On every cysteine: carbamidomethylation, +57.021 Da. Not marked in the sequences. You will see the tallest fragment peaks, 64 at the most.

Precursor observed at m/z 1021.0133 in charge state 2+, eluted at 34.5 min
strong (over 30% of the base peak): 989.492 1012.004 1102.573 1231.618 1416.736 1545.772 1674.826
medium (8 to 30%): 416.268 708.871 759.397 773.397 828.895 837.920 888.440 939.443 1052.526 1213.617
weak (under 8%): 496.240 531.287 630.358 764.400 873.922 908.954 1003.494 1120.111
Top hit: [-17.0265]-QLAAEEGKEITEEVDIQR
Estimated probability: 0.99
Elemental formula: C86H141N23O34
Theoretical neutral mass: 2040.0011 Da
Precursor error: +5.3 ppm
Intensity explained: 97%
Peaks accounted for: 416.268 = y3 +IQR; 531.287 = y4 +D; 630.358 = y5 +V; 759.397 = y6 +E; 888.440 = y7 +E; 989.492 = y8 +T; 1102.573 = y9 +I; 1231.618 = y10 +E; 1416.736 = y12 +GK; 708.871 = y12++; 1545.772 = y13 +E; 773.397 = y13++; 1674.826 = y14 +E; 837.920 = y14++; 908.954 = y16++ +AA; 496.240 = b5; 939.443 = b9; 1052.526 = b10 +I; 1213.617 = y10-H2O; 764.400 = y13-H2O++; 828.895 = y14-H2O++; 1012.004 = p-H2O++

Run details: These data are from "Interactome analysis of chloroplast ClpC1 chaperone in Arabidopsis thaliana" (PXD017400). Taxonomy: Arabidopsis thaliana. Digestion of the proteins employed trypsin. Source instrument: Q Exactive.